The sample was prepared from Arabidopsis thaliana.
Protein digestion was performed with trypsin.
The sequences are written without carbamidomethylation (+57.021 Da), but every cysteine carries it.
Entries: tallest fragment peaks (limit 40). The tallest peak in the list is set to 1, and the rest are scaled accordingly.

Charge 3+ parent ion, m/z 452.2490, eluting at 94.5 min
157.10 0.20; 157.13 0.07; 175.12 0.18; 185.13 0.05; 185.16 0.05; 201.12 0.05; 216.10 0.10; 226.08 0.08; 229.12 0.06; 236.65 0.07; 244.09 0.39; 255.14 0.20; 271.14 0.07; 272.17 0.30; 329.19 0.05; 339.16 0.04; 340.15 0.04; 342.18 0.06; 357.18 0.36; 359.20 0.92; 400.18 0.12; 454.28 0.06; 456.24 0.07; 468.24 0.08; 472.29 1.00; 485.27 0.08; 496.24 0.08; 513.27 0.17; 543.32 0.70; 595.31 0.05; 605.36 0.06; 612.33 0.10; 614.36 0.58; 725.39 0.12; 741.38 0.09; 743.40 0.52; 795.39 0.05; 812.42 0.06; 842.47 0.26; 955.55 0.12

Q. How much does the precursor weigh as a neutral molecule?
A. First m/z − 1.00728, then × 3: 1353.725 Da.

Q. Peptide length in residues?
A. The peptide has 13 residues.

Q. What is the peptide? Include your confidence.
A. GVNELVEAALSPR (99%)

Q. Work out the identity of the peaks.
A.
m/z 157.10: b2
m/z 157.13: AL-CO internal
m/z 175.12: y1
m/z 185.13: AL internal
m/z 201.12: LS internal
m/z 216.10: NE-CO internal
m/z 226.08: NE-H2O internal
m/z 229.12: VE internal
m/z 236.65: y4²⁺
m/z 244.09: NE internal
m/z 255.14: y2-NH3
m/z 271.14: b3
m/z 272.17: y2
m/z 339.16: NEL-H2O internal
m/z 342.18: y3-NH3
m/z 357.18: NEL internal
m/z 359.20: y3
m/z 400.18: b4
m/z 454.28: y4-H2O
m/z 456.24: VNEL internal
m/z 472.29: y4
m/z 485.27: a5
m/z 496.24: b5-NH3
m/z 513.27: b5
m/z 543.32: y5
m/z 595.31: b6-NH3
m/z 612.33: b6
m/z 614.36: y6
m/z 725.39: y7-H2O
m/z 741.38: b7
m/z 743.40: y7
m/z 795.39: b8-NH3
m/z 812.42: b8
m/z 842.47: y8
m/z 955.55: y9

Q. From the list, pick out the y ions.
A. y1, y2, y3, y4, y5, y6, y7, y8 and y9.